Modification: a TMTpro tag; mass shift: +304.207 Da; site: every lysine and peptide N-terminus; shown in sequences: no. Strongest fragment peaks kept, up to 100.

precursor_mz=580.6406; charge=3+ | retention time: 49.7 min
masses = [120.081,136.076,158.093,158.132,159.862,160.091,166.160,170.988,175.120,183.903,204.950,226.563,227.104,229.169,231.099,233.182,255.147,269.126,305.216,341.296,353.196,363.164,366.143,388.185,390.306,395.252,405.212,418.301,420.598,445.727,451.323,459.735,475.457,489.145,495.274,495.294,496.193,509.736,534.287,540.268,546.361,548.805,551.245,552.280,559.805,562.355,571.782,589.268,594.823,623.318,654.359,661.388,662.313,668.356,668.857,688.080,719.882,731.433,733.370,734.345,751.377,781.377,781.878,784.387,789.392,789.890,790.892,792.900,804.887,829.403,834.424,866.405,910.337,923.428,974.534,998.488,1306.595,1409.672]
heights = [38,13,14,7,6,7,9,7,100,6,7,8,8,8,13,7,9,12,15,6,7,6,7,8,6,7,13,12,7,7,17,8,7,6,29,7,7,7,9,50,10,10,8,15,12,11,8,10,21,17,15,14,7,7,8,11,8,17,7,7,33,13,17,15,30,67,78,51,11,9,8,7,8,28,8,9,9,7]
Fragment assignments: 175.120 y1+ +R, 405.212 y3+ +TE, 552.280 y4+ +F, 623.318 y5+ +A, 751.377 y6+ +Q, 866.405 y7+ +D, 923.428 y8+ +G, 540.268 y9++ +R, 418.301 b1+ +I, 546.361 b2+ +Q, 661.388 b3+ +D, 495.274 b6++ +RGD, 594.823 b8++ +QA, 668.356 b9++ +F, 158.093 y1-NH3+, 388.185 y3-NH3+, 733.370 y6-H2O+, 734.345 y6-NH3+, 589.268 y10-NH3++, 390.306 a1+, 120.081 imm(F), 305.216 intact tag, 668.857 b9++ 13C
Proposed sequence: IQDRGDQAFTER (confidence 99%)
PTMs: only the fixed ones
Chemical formula: C67[13C]7H119N21[15N]2O25
Precursor mass error: +4.4 ppm
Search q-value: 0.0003
Protein match: MAP kinase-activated protein kinase 2 (Mapkapk2, P49138)
Position in protein: 136-147
Organism: Mus musculus
Residues the ladder does not order: T10-E11

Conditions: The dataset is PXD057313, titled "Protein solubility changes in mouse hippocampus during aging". The sample under study is from Mus musculus. Sample conditions: run type: fraction series; material: hippocampus; fraction: 27. The protein sample was treated with trypsin for digestion. The mass spectrometer used was Orbitrap Exploris 480, with HCD as the fragmentation method.